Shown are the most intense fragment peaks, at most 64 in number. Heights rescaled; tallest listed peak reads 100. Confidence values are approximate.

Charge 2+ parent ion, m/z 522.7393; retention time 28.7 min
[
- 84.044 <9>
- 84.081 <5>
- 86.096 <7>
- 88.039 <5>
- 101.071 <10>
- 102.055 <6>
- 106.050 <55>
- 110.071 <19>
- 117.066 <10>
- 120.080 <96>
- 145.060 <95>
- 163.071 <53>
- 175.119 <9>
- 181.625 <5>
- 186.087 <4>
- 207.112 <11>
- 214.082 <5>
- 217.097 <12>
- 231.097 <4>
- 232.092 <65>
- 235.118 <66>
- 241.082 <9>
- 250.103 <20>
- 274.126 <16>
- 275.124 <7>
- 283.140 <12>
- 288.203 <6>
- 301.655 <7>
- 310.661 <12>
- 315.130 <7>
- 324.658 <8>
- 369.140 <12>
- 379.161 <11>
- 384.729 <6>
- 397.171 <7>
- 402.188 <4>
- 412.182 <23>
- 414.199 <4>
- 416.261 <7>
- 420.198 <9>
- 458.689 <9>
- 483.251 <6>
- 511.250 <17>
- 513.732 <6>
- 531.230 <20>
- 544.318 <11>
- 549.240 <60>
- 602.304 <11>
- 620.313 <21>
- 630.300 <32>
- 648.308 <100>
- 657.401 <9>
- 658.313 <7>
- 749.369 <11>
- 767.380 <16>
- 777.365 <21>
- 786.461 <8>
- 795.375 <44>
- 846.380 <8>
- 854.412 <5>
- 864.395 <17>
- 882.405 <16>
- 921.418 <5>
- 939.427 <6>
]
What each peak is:
ion	m/z
y1 +S	106.050
y2 +G	163.071
y3 +S	250.103
y4 +F	397.171
b2 +HP	235.118
b4 +GQ	420.198
b5 +E	549.240
b5^2	275.124
b6 +V	648.308
b6^2	324.658
b7 +F	795.375
b8 +S	882.405
b9 +G	939.427
y1-18	88.039
y2-18	145.060
y3-18	232.092
y4-18	379.161
b3-18	274.126
b4-18	402.188
b5-18	531.230
b6-18	630.300
b7-18	777.365
b8-18	864.395
b9-18	921.418
a6	620.313
a7	767.380
a8	854.412
precursor-18^2	513.732
GQ internal	186.087
PGQ internal	283.140
GQE internal	315.130
PGQE internal	412.182
GQEV internal	414.199
PGQEV internal	511.250
PGQEVF internal	658.313
immonium E-18	84.044
immonium Q	101.071
immonium E	102.055
immonium H	110.071
immonium F	120.080
Possible peptides: {"HPGQEVFSGS": "99%"}
Mods: none; Elemental formula: C45H65N13O16; Error: -3.0 ppm; Bond coverage: 7 of 9; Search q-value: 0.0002; Observed mass: 1043.464 Da

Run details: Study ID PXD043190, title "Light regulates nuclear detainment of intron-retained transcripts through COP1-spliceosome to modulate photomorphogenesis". Organism(s): Arabidopsis thaliana. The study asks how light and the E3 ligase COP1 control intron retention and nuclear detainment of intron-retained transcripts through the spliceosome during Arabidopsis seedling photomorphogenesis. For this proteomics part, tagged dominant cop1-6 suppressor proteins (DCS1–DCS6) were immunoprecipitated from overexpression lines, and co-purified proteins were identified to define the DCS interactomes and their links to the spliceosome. Conditions of this sample: genotype: DCS2 overexpression (YFP tag); treatment: immunoprecipitation bait DCS2 (YFP tag). Digest: trypsin. How were the spectra acquired? On Orbitrap Fusion, using HCD.